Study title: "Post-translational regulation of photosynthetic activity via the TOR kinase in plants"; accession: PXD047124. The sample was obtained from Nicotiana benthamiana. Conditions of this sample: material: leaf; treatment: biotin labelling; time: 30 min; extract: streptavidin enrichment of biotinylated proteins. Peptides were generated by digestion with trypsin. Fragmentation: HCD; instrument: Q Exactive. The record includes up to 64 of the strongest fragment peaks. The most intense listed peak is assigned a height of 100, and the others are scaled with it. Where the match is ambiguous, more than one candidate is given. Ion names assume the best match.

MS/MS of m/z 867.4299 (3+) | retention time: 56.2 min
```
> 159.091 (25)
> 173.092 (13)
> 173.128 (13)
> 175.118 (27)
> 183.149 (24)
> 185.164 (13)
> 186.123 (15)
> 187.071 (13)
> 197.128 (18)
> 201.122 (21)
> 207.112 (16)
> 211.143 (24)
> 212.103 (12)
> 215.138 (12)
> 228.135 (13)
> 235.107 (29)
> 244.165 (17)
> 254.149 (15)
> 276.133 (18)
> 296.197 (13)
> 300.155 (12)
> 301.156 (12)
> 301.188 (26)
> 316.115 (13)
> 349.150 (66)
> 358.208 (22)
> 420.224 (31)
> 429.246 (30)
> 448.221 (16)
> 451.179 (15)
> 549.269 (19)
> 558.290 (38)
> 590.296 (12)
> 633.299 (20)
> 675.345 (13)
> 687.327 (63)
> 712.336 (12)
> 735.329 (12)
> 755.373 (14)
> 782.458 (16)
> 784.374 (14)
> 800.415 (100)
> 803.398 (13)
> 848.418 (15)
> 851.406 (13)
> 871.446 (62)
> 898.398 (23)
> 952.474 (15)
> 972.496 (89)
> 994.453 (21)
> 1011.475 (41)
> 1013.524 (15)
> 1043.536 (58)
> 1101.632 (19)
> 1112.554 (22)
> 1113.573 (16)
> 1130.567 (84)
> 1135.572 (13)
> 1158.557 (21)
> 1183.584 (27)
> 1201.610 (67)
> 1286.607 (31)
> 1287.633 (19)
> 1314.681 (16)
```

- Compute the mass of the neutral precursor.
  2599.268 Da = 3 × (m/z − 1.00728).

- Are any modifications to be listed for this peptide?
  Nope.

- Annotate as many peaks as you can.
  y2 244.165, y3 301.188, y4 358.208, y5 429.246, y6 558.290, y7 687.327, y8 800.415, y9 871.446, y10 972.496, y11 1043.536, y12 1130.567, y13 1201.610, y14 1314.681, y23++ 1183.584, b2 235.107, b3 349.150, b4 448.221, b5 549.269, b6 712.336, b8 898.398, b9 1011.475, b10 1158.557, b11 1286.607, y12-H2O 1112.554, b9-NH3 994.453, a2 207.112, a4 420.224, int AT 173.092, int VT-CO 173.128, int AD 187.071, int VT 201.122, int GGP 212.103, int FQ 276.133, int ADL 300.155, int TYAD 451.179

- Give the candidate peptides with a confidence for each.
  #1 YANVTYADLFQLASATAIEEAGGPK, probability 0.90